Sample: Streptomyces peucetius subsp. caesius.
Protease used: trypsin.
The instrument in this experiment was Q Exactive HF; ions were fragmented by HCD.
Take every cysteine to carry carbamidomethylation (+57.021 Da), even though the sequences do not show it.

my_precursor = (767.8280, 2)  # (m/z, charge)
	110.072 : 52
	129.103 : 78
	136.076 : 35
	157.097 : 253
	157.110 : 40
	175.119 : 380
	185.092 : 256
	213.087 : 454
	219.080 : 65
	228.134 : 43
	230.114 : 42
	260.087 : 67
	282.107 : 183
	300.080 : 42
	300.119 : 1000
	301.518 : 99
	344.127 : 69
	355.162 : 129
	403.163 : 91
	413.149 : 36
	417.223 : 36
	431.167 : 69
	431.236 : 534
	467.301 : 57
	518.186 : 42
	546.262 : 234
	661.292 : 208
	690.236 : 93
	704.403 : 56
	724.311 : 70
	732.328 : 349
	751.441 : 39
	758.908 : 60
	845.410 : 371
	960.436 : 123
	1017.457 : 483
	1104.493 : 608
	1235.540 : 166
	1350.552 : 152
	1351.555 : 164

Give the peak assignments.
175.119 is y1 | 431.236 is y5 | 546.262 is y6 | 661.292 is y7 | 732.328 is y8 | 845.410 is y9 | 960.436 is y10 | 1017.457 is y11 | 1104.493 is y12 | 1235.540 is y13 | 1350.552 is y14 | 724.311 is y15++ | 185.092 is b2 | 300.119 is b3 | 518.186 is b5 | 690.236 is b7 | 157.110 is y1-H2O | 282.107 is b3-H2O | 413.149 is b4-H2O | 157.097 is a2 | 213.087 is internal PD | 219.080 is internal MS | 260.087 is internal SGD | 344.127 is internal PDM | 1351.555 is y14 13C

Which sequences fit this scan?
{"SPDMSGDLADDGGAAR": "99%"}

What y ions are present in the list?
y1, y5, y6, y7, y8, y9, y10, y11, y12, y13, y14 and y15.